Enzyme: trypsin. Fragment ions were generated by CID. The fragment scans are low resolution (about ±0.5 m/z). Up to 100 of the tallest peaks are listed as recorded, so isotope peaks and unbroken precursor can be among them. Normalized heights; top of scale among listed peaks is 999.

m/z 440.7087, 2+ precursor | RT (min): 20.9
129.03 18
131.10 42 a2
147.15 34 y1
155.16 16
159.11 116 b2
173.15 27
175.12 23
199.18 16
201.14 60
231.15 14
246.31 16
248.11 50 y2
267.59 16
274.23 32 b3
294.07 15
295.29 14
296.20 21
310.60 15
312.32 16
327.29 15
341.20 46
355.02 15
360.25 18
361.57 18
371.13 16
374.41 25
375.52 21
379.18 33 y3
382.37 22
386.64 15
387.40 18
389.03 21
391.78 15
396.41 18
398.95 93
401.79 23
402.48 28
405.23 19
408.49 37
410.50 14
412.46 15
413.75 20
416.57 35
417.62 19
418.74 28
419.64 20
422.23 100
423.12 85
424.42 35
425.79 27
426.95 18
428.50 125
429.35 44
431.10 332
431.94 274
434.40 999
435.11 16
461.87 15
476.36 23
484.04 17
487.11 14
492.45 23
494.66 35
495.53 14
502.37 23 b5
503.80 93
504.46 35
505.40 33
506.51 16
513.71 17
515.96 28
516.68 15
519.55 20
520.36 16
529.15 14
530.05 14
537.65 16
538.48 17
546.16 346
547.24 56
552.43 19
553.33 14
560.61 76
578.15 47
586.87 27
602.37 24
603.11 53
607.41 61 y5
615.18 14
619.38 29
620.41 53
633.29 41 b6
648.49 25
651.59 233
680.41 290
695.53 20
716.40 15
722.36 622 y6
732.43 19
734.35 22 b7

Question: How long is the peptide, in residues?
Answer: Its length is 8 residues.

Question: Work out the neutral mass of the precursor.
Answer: The m/z less the proton mass (1.00728), all multiplied by 2, is 879.403 Da.

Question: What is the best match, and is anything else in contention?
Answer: SADDLMTK
Certainty: 99%

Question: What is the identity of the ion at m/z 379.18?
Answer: m/z: 379.18 | Ion: y3 | Description: the last 3 residues (MTK), charge 1+

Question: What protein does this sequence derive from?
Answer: Peptidase M3A/M3B catalytic domain-containing protein (A0A8W8I696), residues 21 to 28 (not unique: other genes encoding it, 2).